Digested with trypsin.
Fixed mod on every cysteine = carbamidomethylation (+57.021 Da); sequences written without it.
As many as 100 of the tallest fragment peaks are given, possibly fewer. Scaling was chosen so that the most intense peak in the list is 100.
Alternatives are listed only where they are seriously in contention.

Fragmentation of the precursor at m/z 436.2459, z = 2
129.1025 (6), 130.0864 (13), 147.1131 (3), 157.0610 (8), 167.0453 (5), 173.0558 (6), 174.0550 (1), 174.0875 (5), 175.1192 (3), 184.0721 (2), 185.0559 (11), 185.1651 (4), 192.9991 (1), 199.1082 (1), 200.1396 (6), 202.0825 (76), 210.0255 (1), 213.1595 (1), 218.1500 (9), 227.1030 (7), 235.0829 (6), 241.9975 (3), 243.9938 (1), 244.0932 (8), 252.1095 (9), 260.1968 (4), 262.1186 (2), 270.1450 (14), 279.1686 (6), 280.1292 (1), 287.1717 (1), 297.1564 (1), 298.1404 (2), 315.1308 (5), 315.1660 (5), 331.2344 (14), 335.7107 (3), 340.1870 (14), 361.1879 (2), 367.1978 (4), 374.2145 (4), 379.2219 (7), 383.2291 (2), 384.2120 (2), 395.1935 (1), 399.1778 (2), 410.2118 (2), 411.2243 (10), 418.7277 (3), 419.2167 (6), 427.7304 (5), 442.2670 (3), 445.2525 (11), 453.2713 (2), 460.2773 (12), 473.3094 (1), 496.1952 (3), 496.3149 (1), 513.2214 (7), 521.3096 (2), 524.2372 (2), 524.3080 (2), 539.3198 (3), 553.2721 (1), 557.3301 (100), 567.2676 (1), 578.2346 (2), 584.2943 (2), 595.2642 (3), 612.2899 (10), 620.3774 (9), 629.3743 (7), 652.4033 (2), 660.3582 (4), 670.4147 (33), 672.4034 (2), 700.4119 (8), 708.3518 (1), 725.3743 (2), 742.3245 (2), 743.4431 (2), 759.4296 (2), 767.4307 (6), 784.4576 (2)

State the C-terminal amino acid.
That is lysine (K).

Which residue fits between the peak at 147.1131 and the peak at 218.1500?
Gap 71.0369: alanine (A), residue mass 71.0371.

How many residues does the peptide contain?
The peptide is 8 residues long.

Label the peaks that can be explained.
y1 +K = 147.1131 | y2 +A = 218.1500 | y3 +L = 331.2344 | y4 +E = 460.2773 | y5 +P = 557.3301 | y5²⁺ = 279.1686 | y6 +L = 670.4147 | y6²⁺ = 335.7107 | y7 +N = 784.4576 | b2 +SN = 202.0825 | b3 +L = 315.1660 | y1-H2O = 129.1025 | y1-NH3 = 130.0864 | y2-H2O = 200.1396 | y4-H2O = 442.2670 | y5-H2O = 539.3198 | y6-H2O = 652.4033 | y7-NH3 = 767.4307 | b2-H2O = 184.0721 | b2-NH3 = 185.0559 | b3-H2O = 297.1564 | b3-NH3 = 298.1404 | b4-NH3 = 395.1935 | b5-NH3 = 524.2372 | b7-NH3 = 708.3518 | a2 = 174.0875 | a3 = 287.1717 | precursor-NH3²⁺ = 427.7304 | internal PE-CO = 199.1082 | internal PE = 227.1030 | internal LPE = 340.1870 | internal PELA = 411.2243 | internal LPEL = 453.2713

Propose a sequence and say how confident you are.
SNLPELAK
Estimated confidence: almost certain
Alternative assignments: none in contention
Probable co-eluting peptide: NHFNVLK/2 at m/z 436.24, with b2 = 252.1095 | y2 = 260.1968 | b3 = 399.1778 | y4 = 473.3094 | b4 = 513.2214 | b5 = 612.2899 | y5 = 620.3774 | b6 = 725.3743